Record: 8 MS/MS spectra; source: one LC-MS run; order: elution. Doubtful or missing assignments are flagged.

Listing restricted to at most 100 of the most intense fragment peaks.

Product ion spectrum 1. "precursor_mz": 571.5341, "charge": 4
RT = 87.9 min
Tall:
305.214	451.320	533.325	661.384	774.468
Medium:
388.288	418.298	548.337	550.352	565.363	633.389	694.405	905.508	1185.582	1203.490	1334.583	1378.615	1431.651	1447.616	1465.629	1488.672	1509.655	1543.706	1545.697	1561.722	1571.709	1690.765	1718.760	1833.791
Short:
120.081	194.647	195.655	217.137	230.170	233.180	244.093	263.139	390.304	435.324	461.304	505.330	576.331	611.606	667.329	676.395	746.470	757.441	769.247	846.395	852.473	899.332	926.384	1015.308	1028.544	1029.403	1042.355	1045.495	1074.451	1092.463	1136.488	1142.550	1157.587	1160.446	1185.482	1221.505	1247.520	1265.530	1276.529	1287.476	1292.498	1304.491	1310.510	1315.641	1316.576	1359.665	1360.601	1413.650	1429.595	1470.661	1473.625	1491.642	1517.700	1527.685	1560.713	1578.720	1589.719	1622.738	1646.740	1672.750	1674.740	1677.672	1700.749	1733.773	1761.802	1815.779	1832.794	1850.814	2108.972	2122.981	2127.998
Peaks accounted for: 451.32 = y1+ +K[TMTpro] | 565.36 = y2+ +N | 694.41 = y3+ +E | 852.47 = y5+ +GT | 1265.53 = y8+ +E[Cation:Ca]MD | 1378.62 = y9+ +I | 1509.66 = y10+ +M | 1622.74 = y11+ +L | 418.30 = b1+ +[TMTpro]-I | 533.33 = b2+ +D | 661.38 = b3+ +Q | 774.47 = b4+ +L | 905.51 = b5+ +M | 1185.58 = b7+ +IE[Cation:Ca] | 1431.65 = b9+ +MD | 1488.67 = b10+ +G | 1589.72 = b11+ +T | 1718.76 = b12+ +E | 1832.79 = b13+ +N | 548.34 = y2-NH3+ | 676.40 = y3-H2O+ | 1247.52 = y8-H2O+ | 1360.60 = y9-H2O+ | 1491.64 = y10-H2O+ | 1733.77 = y12-NH3+ | 757.44 = b4-NH3+ | 1413.65 = b9-H2O+ | 1470.66 = b10-H2O+ | 1571.71 = b11-H2O+ | 1700.75 = b12-H2O+ | 1815.78 = b13-NH3+ | 390.30 = a1+ | 505.33 = a2+ | 633.39 = a3+ | 746.47 = a4+ | 1157.59 = a7+ | 1561.72 = a11+ | 1690.77 = a12+ | 244.09 = internal-DQ | 305.21 = tag ion
Putative peptide: [TMTpro]-IDQLMIEMDGTENK[TMTpro], carrying a calcium ion in place of two protons (+37.947 Da) at an undetermined site
Conf.: good

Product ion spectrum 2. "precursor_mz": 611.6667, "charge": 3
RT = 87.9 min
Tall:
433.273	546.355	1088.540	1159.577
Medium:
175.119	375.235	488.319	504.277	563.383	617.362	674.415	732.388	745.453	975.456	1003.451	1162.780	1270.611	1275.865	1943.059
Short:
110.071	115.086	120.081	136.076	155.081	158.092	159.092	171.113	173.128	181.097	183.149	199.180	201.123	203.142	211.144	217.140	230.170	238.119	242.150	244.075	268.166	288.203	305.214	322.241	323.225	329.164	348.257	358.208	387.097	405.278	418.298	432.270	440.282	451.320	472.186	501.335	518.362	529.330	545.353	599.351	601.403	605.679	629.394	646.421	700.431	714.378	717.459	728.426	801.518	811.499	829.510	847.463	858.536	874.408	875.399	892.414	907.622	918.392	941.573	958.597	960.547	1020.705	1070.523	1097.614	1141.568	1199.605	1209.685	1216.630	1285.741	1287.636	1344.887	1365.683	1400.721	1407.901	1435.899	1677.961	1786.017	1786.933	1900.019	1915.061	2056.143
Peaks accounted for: 175.12 = y1+ +R | 288.20 = y2+ +L | 375.24 = y3+ +S | 504.28 = y4+ +E | 617.36 = y5+ +L | 732.39 = y6+ +D | 892.41 = y7+ +C[Carbamidomethyl] | 975.46 = y8+ +T[Dehydrated] | 1088.54 = y9+ +L | 1159.58 = y10+ +A | 1287.64 = y11+ +Q | 1400.72 = y12+ +L | 433.27 = b1+ +[TMTpro]-Q | 546.36 = b2+ +L | 674.42 = b3+ +Q | 745.45 = b4+ +A | 858.54 = b5+ +L | 941.57 = b6+ +T[Dehydrated] | 1216.63 = b8+ +C[Carbamidomethyl]D | 158.09 = y1-NH3+ | 358.21 = y3-NH3+ | 599.35 = y5-H2O+ | 714.38 = y6-H2O+ | 874.41 = y7-H2O+ | 875.40 = y7-NH3+ | 1070.52 = y9-H2O+ | 1141.57 = y10-H2O+ | 1270.61 = y11-NH3+ | 529.33 = b2-NH3+ | 728.43 = b4-NH3+ | 1199.61 = b8-NH3+ | 405.28 = a1+ | 518.36 = a2+ | 646.42 = a3+ | 717.46 = a4+ | 173.13 = internal-SL-CO | 201.12 = internal-SL | 242.15 = internal-LQ | 244.08 = internal-T[Dehydrated]C[Carbamidomethyl] | 268.17 = internal-ALT[Dehydrated] | 472.19 = internal-LT[Dehydrated]C[Carbamidomethyl]D | 305.21 = tag ion
Putative peptide: [TMTpro]-QLQALT[Dehydrated]C[Carbamidomethyl]DLESLR
Conf.: good

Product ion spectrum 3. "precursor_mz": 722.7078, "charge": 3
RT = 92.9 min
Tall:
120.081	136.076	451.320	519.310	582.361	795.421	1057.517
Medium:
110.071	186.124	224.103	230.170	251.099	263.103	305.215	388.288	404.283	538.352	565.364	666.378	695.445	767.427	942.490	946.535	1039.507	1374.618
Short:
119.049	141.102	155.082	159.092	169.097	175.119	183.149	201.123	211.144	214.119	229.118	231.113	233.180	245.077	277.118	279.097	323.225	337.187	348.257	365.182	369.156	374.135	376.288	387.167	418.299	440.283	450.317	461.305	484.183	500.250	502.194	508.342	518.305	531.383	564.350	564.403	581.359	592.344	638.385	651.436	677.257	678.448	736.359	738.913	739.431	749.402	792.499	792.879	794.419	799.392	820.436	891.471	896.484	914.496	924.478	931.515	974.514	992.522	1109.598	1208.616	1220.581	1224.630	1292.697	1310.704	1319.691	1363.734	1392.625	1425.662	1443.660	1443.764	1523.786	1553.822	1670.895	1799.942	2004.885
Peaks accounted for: 451.32 = y1+ +K[TMTpro] | 582.36 = y2+ +M | 695.45 = y3+ +L | 792.50 = y4+ +P | 946.54 = y6+ +D[Dehydrated]G | 1109.60 = y7+ +Y | 1224.63 = y8+ +D | 404.28 = b1+ +[TMTpro]-V | 519.31 = b2+ +D | 666.38 = b3+ +F | 795.42 = b4+ +E | 942.49 = b5+ +F | 1057.52 = b6+ +D | 1220.58 = b7+ +Y | 1374.62 = b9+ +D[Dehydrated]G | 564.35 = y2-H2O+ | 924.48 = b5-H2O+ | 1039.51 = b6-H2O+ | 376.29 = a1+ | 638.39 = a3+ | 767.43 = a4+ | 914.50 = a5+ | 155.08 = internal-GP | 183.15 = internal-PL-CO | 211.14 = internal-PL | 263.10 = internal-DF | 277.12 = internal-FE | 279.10 = internal-DY | 365.18 = internal-D[Dehydrated]GPL | 120.08 = imm. F | 136.08 = imm. Y | 305.22 = tag ion
Putative peptide: [TMTpro]-VDFEFDYD[Dehydrated]GPLMK[TMTpro]
Conf.: good

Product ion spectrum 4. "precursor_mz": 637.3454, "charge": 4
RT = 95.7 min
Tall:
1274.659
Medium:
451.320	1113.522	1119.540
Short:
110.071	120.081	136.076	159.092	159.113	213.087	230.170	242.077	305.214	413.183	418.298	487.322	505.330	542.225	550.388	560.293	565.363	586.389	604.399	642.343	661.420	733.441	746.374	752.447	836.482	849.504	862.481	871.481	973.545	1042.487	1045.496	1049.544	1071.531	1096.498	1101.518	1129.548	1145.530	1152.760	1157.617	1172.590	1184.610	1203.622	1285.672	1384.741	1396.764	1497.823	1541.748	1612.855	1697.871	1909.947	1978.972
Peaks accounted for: 451.32 = y1+ +K[TMTpro] | 550.39 = y2+ +V | 752.45 = y4+ +DS | 849.50 = y5+ +P | 1172.59 = y7+ +WD[Cation:Na] | 1285.67 = y8+ +I | 1384.74 = y9+ +V | 1497.82 = y10+ +L | 1612.86 = y11+ +D | 418.30 = b1+ +[TMTpro]-I | 505.33 = b2+ +S | 604.40 = b3+ +V | 661.42 = b4+ +G | 1049.54 = b8+ | 1697.87 = b13+ | 1909.95 = b15+ +PD | 487.32 = b2-H2O+ | 586.39 = b3-H2O+ | 1978.97 = b16-H2O+ | 159.09 = imm. W | 305.21 = tag ion
Putative peptide: [TMTpro]-ISVGSDADLVIWDPDSVK[TMTpro] with a sodium ion in place of a proton (+21.982 Da) (unlocalised)
Conf.: good

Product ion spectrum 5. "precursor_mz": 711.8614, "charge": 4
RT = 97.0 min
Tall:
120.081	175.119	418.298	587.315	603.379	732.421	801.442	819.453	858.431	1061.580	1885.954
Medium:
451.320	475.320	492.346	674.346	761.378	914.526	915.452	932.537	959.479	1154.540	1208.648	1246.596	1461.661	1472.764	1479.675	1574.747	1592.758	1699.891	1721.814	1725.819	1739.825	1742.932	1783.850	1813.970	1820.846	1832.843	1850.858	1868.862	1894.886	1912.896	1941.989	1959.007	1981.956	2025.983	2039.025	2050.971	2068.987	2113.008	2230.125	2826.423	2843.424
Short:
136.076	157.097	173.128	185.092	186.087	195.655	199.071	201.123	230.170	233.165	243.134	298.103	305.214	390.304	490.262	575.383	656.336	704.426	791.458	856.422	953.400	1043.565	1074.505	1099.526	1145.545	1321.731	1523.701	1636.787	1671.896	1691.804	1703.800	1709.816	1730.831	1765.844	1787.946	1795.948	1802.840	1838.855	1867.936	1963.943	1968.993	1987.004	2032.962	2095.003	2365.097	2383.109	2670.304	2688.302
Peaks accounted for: none made
Putative peptide: unidentified

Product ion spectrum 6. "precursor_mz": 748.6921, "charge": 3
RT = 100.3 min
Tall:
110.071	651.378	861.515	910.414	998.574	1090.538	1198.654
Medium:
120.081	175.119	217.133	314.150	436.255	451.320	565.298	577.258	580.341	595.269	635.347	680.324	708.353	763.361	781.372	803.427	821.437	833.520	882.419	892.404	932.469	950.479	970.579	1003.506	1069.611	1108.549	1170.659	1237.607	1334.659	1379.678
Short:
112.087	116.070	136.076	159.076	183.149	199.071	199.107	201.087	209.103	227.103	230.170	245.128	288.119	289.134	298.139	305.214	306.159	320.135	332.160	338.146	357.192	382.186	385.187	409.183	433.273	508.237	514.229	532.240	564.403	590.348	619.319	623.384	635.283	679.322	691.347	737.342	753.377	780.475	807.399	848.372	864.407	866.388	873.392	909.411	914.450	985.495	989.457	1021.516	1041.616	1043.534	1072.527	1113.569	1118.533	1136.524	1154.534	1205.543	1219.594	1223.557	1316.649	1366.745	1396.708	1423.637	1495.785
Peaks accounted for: 175.12 = y1+ +R | 306.16 = y2+ +M | 508.24 = y4+ +AM | 595.27 = y5+ +S | 298.14 = y5++ | 708.35 = y6+ +L | 821.44 = y7+ +L | 950.48 = y8+ +E | 1021.52 = y9+ +A | 1090.54 = y10+ +S[Dehydrated] | 1237.61 = y11+ +F | 1334.66 = y12+ +P | 436.26 = b1+ +[TMTpro]-M | 565.30 = b2+ +E | 680.32 = b3+ +D | 781.37 = b4+ +T | 910.41 = b5+ +E | 1154.53 = b7+ +PF | 1223.56 = b8+ +S[Dehydrated] | 1423.64 = b10+ +AE | 289.13 = y2-NH3+ | 577.26 = y5-H2O+ | 803.43 = y7-H2O+ | 932.47 = y8-H2O+ | 1003.51 = y9-H2O+ | 1072.53 = y10-H2O+ | 1219.59 = y11-H2O+ | 1316.65 = y12-H2O+ | 763.36 = b4-H2O+ | 892.40 = b5-H2O+ | 989.46 = b6-H2O+ | 1136.52 = b7-H2O+ | 1205.54 = b8-H2O+ | 753.38 = a4+ | 882.42 = a5+ | 159.08 = internal-SA | 199.11 = internal-EP-CO | 201.09 = internal-AE | 217.13 = internal-PF-CO | 227.10 = internal-EP | 245.13 = internal-PF | 314.15 = internal-PFS[Dehydrated] | 385.19 = internal-PFS[Dehydrated]A | 514.23 = internal-PFS[Dehydrated]AE | 112.09 = imm. R-NH3 | 120.08 = imm. F | 305.21 = tag ion
Putative peptide: [TMTpro]-MEDTEPFS[Dehydrated]AELLSAMMR
Conf.: fair
Competing matches: [TMTpro]-MEDTEPFSAE[Dehydrated]LLSAMMR - speculative

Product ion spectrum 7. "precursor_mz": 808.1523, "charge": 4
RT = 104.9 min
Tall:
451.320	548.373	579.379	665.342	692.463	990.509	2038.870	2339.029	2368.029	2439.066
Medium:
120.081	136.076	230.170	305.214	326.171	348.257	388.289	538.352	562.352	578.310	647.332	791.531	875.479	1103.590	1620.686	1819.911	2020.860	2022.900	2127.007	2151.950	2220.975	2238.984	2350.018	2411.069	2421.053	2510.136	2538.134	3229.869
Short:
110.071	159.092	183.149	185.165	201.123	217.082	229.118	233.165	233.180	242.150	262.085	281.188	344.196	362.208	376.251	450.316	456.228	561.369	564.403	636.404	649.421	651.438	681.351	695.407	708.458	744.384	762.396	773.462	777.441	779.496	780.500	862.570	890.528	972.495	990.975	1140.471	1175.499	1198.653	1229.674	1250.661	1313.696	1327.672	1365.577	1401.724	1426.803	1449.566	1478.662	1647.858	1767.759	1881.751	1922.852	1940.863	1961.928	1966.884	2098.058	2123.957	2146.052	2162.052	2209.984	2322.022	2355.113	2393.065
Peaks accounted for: 451.32 = y1+ +K[TMTpro] | 579.38 = y2+ +Q | 692.46 = y3+ +I | 791.53 = y4+ +V | 862.57 = y5+ +A | 1819.91 = y14+ | 2127.01 = y16+ +FC[Carbamidomethyl] | 2355.11 = y18+ +DL | 376.25 = b1+ +[TMTpro]-A | 578.31 = b3+ +SD | 665.34 = b4+ +S | 762.40 = b5+ +P | 875.48 = b6+ +I | 990.51 = b7+ +D | 1103.59 = b8+ +L | 1250.66 = b9+ +F | 1620.69 = b12+ +C[Carbamidomethyl]GD[Cation:Ca] | 1767.76 = b13+ +F | 2038.87 = b16+ +VGD | 2151.95 = b17+ +I | 2238.98 = b18+ +S | 2368.03 = b19+ +E | 2439.07 = b20+ +A | 2538.13 = b21+ +V | 561.37 = y2-H2O+ | 562.35 = y2-NH3+ | 1961.93 = y15-H2O+ | 647.33 = b4-H2O+ | 744.38 = b5-H2O+ | 972.50 = b7-H2O+ | 2020.86 = b16-H2O+ | 2220.98 = b18-H2O+ | 2350.02 = b19-H2O+ | 2421.05 = b20-H2O+ | 348.26 = a1+ | 2123.96 = a17+ | 2411.07 = a20+ | 2510.14 = a21+ | 201.12 = internal-IS | 217.08 = internal-SE | 229.12 = internal-ID | 242.15 = internal-IQ | 326.17 = internal-PID | 120.08 = imm. F | 305.21 = tag ion
Putative peptide: [TMTpro]-ASDSPIDLFC[Carbamidomethyl]GDFVGDISEAVIQK[TMTpro] with a calcium ion in place of two protons (+37.947 Da); the site is not settled
Conf.: good

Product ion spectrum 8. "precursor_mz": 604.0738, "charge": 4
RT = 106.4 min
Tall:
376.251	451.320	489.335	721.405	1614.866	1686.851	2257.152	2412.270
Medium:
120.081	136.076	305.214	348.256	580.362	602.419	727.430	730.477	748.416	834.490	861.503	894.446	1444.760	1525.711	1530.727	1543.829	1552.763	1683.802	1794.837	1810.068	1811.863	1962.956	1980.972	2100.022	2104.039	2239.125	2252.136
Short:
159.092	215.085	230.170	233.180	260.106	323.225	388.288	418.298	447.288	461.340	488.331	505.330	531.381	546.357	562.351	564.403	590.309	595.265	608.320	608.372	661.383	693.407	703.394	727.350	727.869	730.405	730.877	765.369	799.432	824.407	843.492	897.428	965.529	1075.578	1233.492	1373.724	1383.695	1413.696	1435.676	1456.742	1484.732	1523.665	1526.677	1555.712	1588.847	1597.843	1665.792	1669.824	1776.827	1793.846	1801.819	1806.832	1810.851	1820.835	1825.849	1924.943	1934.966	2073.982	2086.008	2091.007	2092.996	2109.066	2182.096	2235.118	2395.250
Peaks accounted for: 451.32 = y1+ +K[TMTpro] | 580.36 = y2+ +E | 727.43 = y3+ +F | 727.35 = y9++ | 1552.76 = y10+ +V | 1683.80 = y11+ +M | 1811.86 = y12+ +Q | 1924.94 = y13+ +L | 376.25 = b1+ +[TMTpro]-A | 489.34 = b2+ +L | 602.42 = b3+ +L | 730.48 = b4+ +Q | 1686.85 = b12+ | 1962.96 = b14+ +FE | 562.35 = y2-H2O+ | 1435.68 = y9-H2O+ | 1665.79 = y11-H2O+ | 1793.85 = y12-H2O+ | 1794.84 = y12-NH3+ | 897.43 = y12-H2O++ | 1669.82 = b12-NH3+ | 348.26 = a1+ | 461.34 = a2+ | 1934.97 = a14+ | 260.11 = internal-QM | 120.08 = imm. F | 305.21 = tag ion
Putative peptide: [TMTpro]-ALLQMVQQFAVDFEK[TMTpro] + a calcium ion in place of two protons (+37.947 Da) (site open)
Conf.: good

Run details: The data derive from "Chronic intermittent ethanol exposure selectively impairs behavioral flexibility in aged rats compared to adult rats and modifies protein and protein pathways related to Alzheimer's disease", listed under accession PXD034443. The material is from Rattus norvegicus. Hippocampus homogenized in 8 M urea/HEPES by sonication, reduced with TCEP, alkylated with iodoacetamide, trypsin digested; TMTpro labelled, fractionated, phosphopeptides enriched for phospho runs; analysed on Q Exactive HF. Conditions of this sample: material: hippocampus; time: young adult (8 weeks old at start); tmt mix: ethanol gavage and water gavage rats; fraction: 24. The protein sample was treated with trypsin for digestion. The instrument in this experiment was Q Exactive HF.